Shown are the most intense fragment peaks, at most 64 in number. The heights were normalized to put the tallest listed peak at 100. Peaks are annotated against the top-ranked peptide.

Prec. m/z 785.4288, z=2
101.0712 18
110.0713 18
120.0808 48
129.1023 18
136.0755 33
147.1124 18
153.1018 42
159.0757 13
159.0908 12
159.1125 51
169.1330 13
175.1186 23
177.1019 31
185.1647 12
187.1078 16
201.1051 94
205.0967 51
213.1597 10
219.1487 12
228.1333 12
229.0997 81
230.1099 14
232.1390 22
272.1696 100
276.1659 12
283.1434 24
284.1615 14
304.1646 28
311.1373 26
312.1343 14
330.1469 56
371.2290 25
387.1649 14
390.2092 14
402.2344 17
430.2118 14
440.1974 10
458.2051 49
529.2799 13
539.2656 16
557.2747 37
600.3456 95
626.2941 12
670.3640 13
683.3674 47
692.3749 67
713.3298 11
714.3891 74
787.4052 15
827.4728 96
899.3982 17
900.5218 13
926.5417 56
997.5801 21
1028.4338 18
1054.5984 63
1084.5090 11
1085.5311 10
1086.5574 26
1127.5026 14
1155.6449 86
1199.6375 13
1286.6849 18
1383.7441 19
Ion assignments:
175.1186 → y1 +R
276.1659 → y2 +T
390.2092 → y3 +N
600.3456 → y5 +PI
714.3891 → y6 +N
827.4728 → y7 +L
926.5417 → y8 +V
997.5801 → y9 +A
1054.5984 → y10 +G
1155.6449 → y11 +T
1286.6849 → y12 +M
1383.7441 → y13 +P
692.3749 → y13++
187.1078 → b2 +SV
284.1615 → b3 +P
683.3674 → y13-H2O++
626.2941 → b7-H2O
159.1125 → a2
228.1333 → int(GAV)
330.1469 → int(PMT)
458.2051 → int(PMTGA)
557.2747 → int(PMTGAV)
Peptide call: SVPMTGAVLNPINTR, almost certain
Calculated mass: 1568.8345 Da | Backbone bonds with an ion: 12 of 14 | Neutral mass: 1568.843 Da

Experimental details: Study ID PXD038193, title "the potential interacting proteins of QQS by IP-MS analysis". Derived from Arabidopsis thaliana. Sample conditions: material: anthers; time: flower stage 12-15; genotype: wild type; extract: anti-FLAG immunoprecipitation. The protease used was trypsin. Acquired on LTQ with HCD.